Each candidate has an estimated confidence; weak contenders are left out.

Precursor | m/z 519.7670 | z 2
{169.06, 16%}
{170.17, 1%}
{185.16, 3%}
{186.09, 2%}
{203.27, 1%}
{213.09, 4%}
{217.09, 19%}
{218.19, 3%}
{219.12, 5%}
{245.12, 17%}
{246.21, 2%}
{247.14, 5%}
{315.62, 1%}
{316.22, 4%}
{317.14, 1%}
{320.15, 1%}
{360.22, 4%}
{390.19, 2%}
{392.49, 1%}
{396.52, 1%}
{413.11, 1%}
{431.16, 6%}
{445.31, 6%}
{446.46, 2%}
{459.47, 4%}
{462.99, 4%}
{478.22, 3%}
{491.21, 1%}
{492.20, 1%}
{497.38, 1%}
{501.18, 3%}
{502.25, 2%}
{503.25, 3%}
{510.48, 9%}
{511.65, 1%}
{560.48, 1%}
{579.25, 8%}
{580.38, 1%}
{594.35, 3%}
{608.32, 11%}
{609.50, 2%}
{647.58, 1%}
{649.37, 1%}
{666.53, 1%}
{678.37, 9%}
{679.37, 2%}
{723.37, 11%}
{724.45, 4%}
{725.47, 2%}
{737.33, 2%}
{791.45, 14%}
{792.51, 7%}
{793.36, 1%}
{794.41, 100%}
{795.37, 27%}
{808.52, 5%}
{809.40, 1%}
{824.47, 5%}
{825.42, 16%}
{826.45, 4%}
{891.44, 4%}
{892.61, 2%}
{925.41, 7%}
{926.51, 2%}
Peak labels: 217.09 a2; 218.19 y2; 245.12 b2; 316.22 b3; 431.16 b4; 445.31 y5; 446.46 y5 13C; 510.48 p-H2O++; 594.35 b5; 608.32 y6; 609.50 y6 13C; 723.37 y7; 724.45 y7 13C; 794.41 y8; 795.37 y8 13C; 925.41 y9; 926.51 y9 13C
Top hit: LMADYGGIAK (prob. 99%)
Modifications: none | Elemental formula: C46H75N11O14S | Matched intensity: 58% | Bond coverage: 6 of 9 | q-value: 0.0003 | Protein match: NADH dehydrogenase I, M subunit (MXAN_1081, Q1DDD2) | Observed mass: 1037.519 Da | Order not fixed by the main ion series: G6-I8, A9-K10

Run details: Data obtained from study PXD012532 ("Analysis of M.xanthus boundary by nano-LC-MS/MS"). The sample under study is from Myxococcus xanthus DK 1622. The sample: strain: DK1622; material: colony cells from interaction zone; medium: CTT agar (1.5%); pairing: wild type with wild type (non-boundary); genotype: wild type. Digestion enzyme: trypsin. MS instrument: LTQ Orbitrap Velos | fragmentation: CID. Fragment masses are of low resolution, good to about 0.5 m/z.